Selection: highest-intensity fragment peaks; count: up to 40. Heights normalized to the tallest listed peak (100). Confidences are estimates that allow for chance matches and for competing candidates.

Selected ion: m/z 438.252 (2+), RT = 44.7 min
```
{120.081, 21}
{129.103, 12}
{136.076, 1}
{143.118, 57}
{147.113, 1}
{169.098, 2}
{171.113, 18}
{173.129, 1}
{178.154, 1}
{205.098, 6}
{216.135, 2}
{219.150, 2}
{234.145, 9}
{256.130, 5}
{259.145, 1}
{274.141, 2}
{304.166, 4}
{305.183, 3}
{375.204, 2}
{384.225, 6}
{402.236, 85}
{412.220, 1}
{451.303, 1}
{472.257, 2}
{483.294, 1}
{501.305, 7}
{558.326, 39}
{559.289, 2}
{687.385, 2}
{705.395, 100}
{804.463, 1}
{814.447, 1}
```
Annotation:
m/z 147.113: y1 +K
m/z 234.145: y2 +S
m/z 305.183: y3 +A
m/z 402.236: y4 +P
m/z 501.305: y5 +V
m/z 558.326: y6 +G
m/z 705.395: y7 +F
m/z 804.463: y8 +V
m/z 171.113: b2 +AV
m/z 375.204: b4 +FG
m/z 129.103: y1-H2O
m/z 216.135: y2-H2O
m/z 384.225: y4-H2O
m/z 483.294: y5-H2O
m/z 687.385: y7-H2O
m/z 143.118: a2
m/z 169.098: internal PA
m/z 205.098: internal FG
m/z 256.130: internal PAS
m/z 304.166: internal VFG
m/z 120.081: imm(F)
Top candidate: AVFGVPASK
Confidence in the match: confident
Could also be: -
Formula: C41H66N10O11; Share of listed intensity explained: 96%; From protein: AP2-associated protein kinase 1 (AAK1, Q2M2I8); Position in protein: 643-651; Taxon: Homo sapiens; Neutral mass: 874.489 Da

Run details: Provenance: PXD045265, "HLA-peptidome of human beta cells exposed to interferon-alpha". Organism of origin: Homo sapiens. HLA-I immunoprecipitation with W6/32 antibody, peptides eluted in 10% acetic acid, fractionated by RP-HPLC (odd/even pools), analysed on Ultimate 3000 RSLCnano with Fusion Lumos, C18 column, DDA, label-free. The sample: strain: ECN90 beta-cell line; material: pancreatic beta cells; treatment: interferon-alpha; fraction: odd HPLC fractions pool. The experiment did not involve protease digestion of the sample.